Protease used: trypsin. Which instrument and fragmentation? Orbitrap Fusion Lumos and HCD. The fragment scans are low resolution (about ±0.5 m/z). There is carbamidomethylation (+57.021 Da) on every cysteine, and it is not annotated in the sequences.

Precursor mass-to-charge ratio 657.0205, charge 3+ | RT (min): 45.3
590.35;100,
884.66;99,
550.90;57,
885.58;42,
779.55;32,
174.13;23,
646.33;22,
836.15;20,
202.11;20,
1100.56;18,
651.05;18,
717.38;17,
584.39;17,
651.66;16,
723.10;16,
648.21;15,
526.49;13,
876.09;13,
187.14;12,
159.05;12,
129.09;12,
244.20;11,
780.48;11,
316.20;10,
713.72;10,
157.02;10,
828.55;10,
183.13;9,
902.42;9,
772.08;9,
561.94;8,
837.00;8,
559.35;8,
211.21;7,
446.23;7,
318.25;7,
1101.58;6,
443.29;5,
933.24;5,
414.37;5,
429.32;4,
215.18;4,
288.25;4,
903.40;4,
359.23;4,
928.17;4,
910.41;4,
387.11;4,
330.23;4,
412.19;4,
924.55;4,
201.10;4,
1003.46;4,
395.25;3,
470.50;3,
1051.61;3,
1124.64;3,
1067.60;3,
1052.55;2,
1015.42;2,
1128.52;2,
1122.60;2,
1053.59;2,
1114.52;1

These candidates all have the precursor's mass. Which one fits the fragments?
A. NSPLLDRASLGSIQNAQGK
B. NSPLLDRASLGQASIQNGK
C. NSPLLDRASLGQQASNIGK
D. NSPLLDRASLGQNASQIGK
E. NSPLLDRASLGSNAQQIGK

Candidate B: NSPLLDRASLGQASIQNGK.

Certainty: very strong
Peaks accounted for:
y3	318.25
y4	446.23
y5	559.35
y6	646.33
y7	717.38
y7^2+	359.23
y9	902.42
y10	1015.42
y14^2+	723.10
y15^2+	779.55
y16^2+	836.15
y17^2+	884.66
y17^3+	590.35
y18^2+	928.17
b2	202.11
b4	412.19
b10	1067.60
b11	1124.64
y1-H2O	129.09
y2-NH3	187.14
y8-NH3	828.55
b4-NH3	395.25
a2	174.13
prec-H2O^3+	651.05
y9 iso1	903.40